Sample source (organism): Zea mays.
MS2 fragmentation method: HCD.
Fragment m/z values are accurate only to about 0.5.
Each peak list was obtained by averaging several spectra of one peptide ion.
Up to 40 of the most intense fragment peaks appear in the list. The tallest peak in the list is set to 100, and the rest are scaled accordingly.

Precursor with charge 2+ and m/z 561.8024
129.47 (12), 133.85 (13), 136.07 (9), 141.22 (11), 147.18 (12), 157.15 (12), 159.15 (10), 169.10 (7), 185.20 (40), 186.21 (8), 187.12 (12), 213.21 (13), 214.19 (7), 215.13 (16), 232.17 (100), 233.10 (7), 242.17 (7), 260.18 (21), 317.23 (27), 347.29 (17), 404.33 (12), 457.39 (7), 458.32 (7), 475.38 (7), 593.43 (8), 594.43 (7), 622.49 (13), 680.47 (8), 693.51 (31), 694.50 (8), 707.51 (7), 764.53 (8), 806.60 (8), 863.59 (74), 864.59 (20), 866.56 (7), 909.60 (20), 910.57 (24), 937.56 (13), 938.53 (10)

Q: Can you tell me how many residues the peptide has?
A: It has 10 residues.

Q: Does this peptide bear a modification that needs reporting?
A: Yes, record carbamidomethylation on C1.

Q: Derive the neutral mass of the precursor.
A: 1121.590 Da, where the mass equals 2 times (m/z − 1.00728).

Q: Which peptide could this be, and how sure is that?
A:
1) C[Carbamidomethyl]VGIAFQSLK, probability 99%

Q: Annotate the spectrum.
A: 147.18 = y1+, 232.17 = a2+, 242.17 = b2-H2O+, 260.18 = b2+ or y2+, 317.23 = b3+, 347.29 = y3+, 457.39 = y4-H2O+, 458.32 = y4-NH3+, 475.38 = y4+, 622.49 = y5+, 693.51 = y6+, 694.50 = y6+ isotope, 806.60 = y7+, 863.59 = y8+, 864.59 = y8+ isotope